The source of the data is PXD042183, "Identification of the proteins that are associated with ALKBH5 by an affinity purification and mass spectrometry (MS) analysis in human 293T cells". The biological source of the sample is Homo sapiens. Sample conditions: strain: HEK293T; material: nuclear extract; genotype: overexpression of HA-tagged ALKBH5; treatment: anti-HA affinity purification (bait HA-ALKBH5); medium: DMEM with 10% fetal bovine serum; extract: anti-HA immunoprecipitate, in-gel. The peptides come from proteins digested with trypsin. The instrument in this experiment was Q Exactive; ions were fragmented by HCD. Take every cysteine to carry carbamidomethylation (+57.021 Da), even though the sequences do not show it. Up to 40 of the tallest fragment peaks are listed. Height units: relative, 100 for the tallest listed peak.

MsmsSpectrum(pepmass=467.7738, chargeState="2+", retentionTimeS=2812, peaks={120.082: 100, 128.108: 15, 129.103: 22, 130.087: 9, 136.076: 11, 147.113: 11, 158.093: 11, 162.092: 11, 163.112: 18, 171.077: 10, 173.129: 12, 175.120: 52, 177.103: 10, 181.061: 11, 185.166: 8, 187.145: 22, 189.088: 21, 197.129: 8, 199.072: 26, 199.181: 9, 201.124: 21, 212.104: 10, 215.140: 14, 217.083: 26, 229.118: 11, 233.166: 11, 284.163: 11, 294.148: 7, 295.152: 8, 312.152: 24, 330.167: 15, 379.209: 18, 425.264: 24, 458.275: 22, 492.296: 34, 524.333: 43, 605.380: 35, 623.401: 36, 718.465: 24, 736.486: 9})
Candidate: DTLGLFLR
Certainty: 0.50
Other possibilities: ESLIFGLR, 0.10
Annotation (first sequence):
y1 +R: 175.120
y5: 605.380
y6 +L: 718.465
b2 +DT: 217.083
b3 +L: 330.167
y1-NH3: 158.093
b2-H2O: 199.072
a2: 189.088
internal TL-CO: 187.145
internal TL-H2O: 197.129
internal TL: 215.140
imm F: 120.082